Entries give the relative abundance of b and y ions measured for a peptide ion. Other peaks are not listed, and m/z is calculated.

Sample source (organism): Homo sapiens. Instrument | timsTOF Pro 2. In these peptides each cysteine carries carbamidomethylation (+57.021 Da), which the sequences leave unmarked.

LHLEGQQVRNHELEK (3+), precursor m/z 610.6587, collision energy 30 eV
251.1503 14 b2
364.2343 25 b3
389.2395 18 y3
493.2769 22 b4
518.2820 12 y4
669.3497 28 y11++
678.3569 27 b6
721.3684 21 b12++
733.8710 34 y12++
790.4130 100 y13++
905.4839 15 b8
1466.7346 6 y12

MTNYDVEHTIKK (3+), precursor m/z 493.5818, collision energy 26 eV
275.2078 25 y2
313.7029 53 y5++
347.1384 36 b3
427.7584 31 y7++
485.2718 32 y8++
489.3395 33 y4
566.8035 42 y9++
623.8250 67 y10++
625.2286 34 b5
626.3984 35 y5
674.3488 100 y11++
755.4410 40 y6
854.5094 22 y7
969.5364 28 y8
1091.4463 13 b9
1132.5997 18 y9
1246.6426 17 y10

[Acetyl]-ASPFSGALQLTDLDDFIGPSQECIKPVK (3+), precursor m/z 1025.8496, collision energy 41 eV
298.1397 91 b3
445.2082 49 b4
532.2402 34 b5
589.2617 6 b6
621.8292 77 y11++
660.2988 47 b7
751.9054 63 y13++
773.3828 64 b8
809.4189 100 y14++
923.4744 55 y16++
980.9879 42 y17++
1014.5255 38 b10
1031.5117 82 y18++
1088.0537 60 y19++
1088.5769 71 y9
1115.5731 74 b11
1152.0830 75 y20++
1185.6296 54 y10
1208.6250 81 y21++
1244.1437 47 y22++
1272.6543 44 y23++
1316.1704 94 y24++
1389.7046 38 y25++
1438.2310 47 y26++

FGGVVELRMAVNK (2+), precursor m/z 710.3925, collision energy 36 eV
261.1557 100 y2
361.1870 74 b4
460.2554 52 b5
589.2980 89 b6
702.3821 52 b7
718.4028 64 y6
831.4869 66 y7
858.4832 70 b8
960.5295 49 y8
989.5237 22 b9
1059.5979 45 y9
1060.5608 26 b10
1159.6293 34 b11
1273.6721 27 b12

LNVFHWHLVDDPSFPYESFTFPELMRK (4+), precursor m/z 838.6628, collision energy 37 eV
327.2027 67 b3
387.2206 5 y6++
434.2544 36 y3
460.7548 51 y7++
467.7378 100 b7++
511.2786 58 y8++
524.2798 71 b8++
573.8140 60 b9++
611.3300 83 b5
628.3288 68 y10++
676.3810 49 y5
688.8409 96 b11++
692.8501 70 y11++
737.3673 84 b12++
773.4338 63 y6
780.8834 85 b13++
822.9081 42 y13++
854.4175 63 b14++
896.4424 95 y14++
902.9439 51 b15++
920.5023 32 y7
934.4683 28 b7
988.4847 57 y16++
1021.5499 34 y8
1045.9983 73 y17++
1047.5522 14 b8
1048.9968 54 b17++
1092.5129 45 b18++
1103.5117 58 y18++
1153.0459 40 y19++
1168.6183 59 y9
1209.5879 34 y20++
1216.5709 32 b20++
1255.6504 27 y10

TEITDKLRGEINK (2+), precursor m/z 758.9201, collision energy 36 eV
147.1128 10 y1
445.2293 100 b4
560.2562 90 b5
560.3038 77 y5
801.4352 40 b7
829.4890 74 y7
957.5840 44 y8
1173.6586 56 y10
1256.6844 69 b11
1370.7274 59 b12

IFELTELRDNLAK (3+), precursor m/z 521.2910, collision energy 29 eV
261.1598 21 b2
390.2024 24 b3
415.2481 26 y7++
445.2769 17 y4
479.7694 33 y8++
530.2933 25 y9++
586.8353 39 y10++
616.3195 20 b10++
651.3566 100 y11++
724.8908 43 y12++
958.5316 17 y8
1059.5793 9 y9
1172.6633 12 y10
1231.6317 12 b10

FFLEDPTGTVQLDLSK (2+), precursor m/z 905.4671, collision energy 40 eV
295.1441 74 b2
537.2708 73 b4
652.2977 54 b5
703.3985 41 y6
907.4196 30 b8
960.5360 95 y9
1158.6365 100 y11

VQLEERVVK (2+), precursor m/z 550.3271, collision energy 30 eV
228.1343 29 b2
246.1812 59 y2
341.2183 34 b3
599.3035 30 b5
630.3933 85 y5
755.4046 47 b6
759.4359 52 y6
854.4730 42 b7
872.5200 89 y7
953.5414 100 b8
1000.5786 47 y8

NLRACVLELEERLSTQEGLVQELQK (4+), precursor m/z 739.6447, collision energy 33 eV
275.1714 43 y2
357.6894 75 b6++
384.2354 41 b3
414.2314 73 b7++
429.2582 23 y7++
455.2725 57 b4
478.7527 54 b8++
517.2980 34 y4
586.3195 46 y10++
615.3032 66 b5
645.3566 60 y5
714.3716 39 b6
744.4250 75 y6
798.9299 32 b13++
827.4556 24 b7
842.4460 50 b14++
879.4733 98 y15++
892.9698 53 b15++
914.5306 29 y8
943.9945 100 y16++
956.4982 23 b8
956.9991 61 b16++
1000.5366 37 y17++
1021.5204 36 b17++
1043.5731 34 y9
1050.0311 48 b18++
1065.0579 55 y18++
1106.5731 52 b19++

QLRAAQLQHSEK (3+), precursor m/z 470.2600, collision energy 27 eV
276.1554 17 y2
363.1874 81 y3
398.2510 82 b3
500.2463 79 y4
540.3253 57 b5
628.3049 100 y5
668.3839 46 b6
781.4679 73 b7
869.4476 54 y7

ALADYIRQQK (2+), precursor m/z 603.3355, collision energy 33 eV
275.1714 72 y2
371.1925 24 b4
403.2299 39 y3
534.2559 56 b5
559.3311 58 y4
647.3399 67 b6
672.4152 100 y5
803.4410 41 b7
835.4785 37 y6
931.4996 62 b8
950.5054 96 y7
1021.5425 74 y8
1059.5582 47 b9